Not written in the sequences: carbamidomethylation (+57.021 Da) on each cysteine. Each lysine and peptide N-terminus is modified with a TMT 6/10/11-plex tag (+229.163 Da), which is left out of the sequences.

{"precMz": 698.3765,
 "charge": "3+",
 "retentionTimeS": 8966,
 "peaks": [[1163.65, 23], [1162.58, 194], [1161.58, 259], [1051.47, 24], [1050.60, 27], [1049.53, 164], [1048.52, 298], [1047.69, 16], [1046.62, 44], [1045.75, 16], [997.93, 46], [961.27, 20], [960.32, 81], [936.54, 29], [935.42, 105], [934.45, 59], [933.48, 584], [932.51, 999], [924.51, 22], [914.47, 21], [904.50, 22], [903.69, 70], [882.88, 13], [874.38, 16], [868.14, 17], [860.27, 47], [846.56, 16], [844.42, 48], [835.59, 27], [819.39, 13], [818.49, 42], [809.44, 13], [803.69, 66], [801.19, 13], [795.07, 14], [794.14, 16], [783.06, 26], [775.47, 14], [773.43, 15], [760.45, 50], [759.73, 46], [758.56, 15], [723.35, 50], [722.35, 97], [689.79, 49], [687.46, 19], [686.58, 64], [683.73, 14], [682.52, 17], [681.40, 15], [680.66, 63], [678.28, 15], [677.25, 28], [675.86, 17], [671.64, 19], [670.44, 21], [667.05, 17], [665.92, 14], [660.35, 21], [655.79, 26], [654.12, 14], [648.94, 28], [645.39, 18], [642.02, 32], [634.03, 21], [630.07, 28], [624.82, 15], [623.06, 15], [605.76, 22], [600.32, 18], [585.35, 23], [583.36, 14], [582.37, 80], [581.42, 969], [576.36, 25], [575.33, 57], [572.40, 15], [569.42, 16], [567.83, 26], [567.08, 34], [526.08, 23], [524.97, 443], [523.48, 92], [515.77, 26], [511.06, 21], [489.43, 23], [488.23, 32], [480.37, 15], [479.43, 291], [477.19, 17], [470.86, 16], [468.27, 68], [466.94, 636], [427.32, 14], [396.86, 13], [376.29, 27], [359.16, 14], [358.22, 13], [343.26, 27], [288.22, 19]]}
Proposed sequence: LSTEDCLIPLFSEALR 0.99
Mass error: -0.0 ppm
Intensity explained: 69%
Cleavages seen: 10 of 15
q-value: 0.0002
Interpreted peaks: [(343.26, "b(1)"), (466.94, "y(8)++"), (488.23, "y(4)"), (523.48, "y(9)++"), (524.97, "b(7)++"), (575.33, "y(5)"), (576.36, "y(5) isotope"), (581.42, "b(8)++"), (660.35, "b(4)"), (722.35, "y(6)"), (723.35, "y(6) isotope"), (835.59, "y(7)"), (914.47, "y(8)-H2O"), (932.51, "y(8)"), (933.48, "y(8) isotope"), (935.42, "b(6)"), (936.54, "b(6) isotope"), (960.32, "b(15)++"), (1048.52, "b(7)"), (1049.53, "b(7) isotope"), (1161.58, "b(8)"), (1162.58, "b(8) isotope")]

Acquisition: The sample is from Homo sapiens. The sample: fraction: 17. Enzyme used for proteolysis: trypsin. Fragment spectra were generated by CID and measured on Orbitrap Fusion Lumos. Fragment tolerance: 0.5 m/z.